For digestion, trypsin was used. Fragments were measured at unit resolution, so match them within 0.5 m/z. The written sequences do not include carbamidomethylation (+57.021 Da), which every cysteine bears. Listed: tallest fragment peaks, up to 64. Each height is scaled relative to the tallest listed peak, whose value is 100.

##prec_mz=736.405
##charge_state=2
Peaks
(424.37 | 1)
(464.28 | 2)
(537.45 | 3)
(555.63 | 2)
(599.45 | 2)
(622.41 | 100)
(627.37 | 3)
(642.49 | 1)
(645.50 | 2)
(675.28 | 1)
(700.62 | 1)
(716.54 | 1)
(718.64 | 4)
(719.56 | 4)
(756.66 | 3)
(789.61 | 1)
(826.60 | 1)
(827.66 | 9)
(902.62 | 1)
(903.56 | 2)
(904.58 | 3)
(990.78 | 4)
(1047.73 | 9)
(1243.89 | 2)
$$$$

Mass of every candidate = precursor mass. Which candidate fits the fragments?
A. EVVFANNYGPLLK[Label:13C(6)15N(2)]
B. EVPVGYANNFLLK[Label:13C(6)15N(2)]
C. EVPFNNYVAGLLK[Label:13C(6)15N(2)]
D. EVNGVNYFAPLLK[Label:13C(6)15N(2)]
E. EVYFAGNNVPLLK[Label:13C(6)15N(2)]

Which one? B, EVPVGYANNFLLK[Label:13C(6)15N(2)]. Count of matched b and y ions: 2 for A, 9 for B, 2 for C, 2 for D and 2 for E.

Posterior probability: 99%
Matched peaks:
622.41	y11^2
827.66	y7
1047.73	y9
990.78	y8
756.66	y6
627.37	b6-18
1243.89	y11
464.28	b5-18
645.50	b6
716.54	b7